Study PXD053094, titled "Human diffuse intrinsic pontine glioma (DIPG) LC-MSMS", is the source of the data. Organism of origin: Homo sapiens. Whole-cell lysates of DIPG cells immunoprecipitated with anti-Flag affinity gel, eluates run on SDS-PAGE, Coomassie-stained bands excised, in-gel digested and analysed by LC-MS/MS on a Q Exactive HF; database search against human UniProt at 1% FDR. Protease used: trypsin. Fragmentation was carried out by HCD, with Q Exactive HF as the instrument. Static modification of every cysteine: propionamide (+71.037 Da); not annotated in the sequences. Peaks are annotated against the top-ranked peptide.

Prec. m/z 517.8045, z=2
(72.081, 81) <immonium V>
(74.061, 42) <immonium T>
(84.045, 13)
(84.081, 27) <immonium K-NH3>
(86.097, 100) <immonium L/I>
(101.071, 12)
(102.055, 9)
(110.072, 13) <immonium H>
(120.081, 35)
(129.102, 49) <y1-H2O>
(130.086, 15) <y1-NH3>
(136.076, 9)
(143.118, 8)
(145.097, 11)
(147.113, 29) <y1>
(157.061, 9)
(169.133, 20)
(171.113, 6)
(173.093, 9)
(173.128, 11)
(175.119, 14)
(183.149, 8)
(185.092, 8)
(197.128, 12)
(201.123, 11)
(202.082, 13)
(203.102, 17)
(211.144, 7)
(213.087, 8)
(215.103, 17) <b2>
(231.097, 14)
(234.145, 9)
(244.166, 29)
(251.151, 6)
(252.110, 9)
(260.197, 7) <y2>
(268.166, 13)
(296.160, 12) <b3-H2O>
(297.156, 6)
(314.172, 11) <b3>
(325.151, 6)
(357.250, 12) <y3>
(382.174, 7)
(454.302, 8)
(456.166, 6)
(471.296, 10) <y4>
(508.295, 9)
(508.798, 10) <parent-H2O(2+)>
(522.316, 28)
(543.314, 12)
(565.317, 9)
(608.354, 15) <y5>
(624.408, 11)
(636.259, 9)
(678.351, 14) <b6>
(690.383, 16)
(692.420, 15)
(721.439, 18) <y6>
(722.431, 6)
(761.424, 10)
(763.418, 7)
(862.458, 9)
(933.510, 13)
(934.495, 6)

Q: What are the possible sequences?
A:
* [Acetyl]-ATVIHNPLK (99%)

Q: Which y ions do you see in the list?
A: y1, y2, y3, y4, y5 and y6.

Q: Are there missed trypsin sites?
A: No missed cleavages.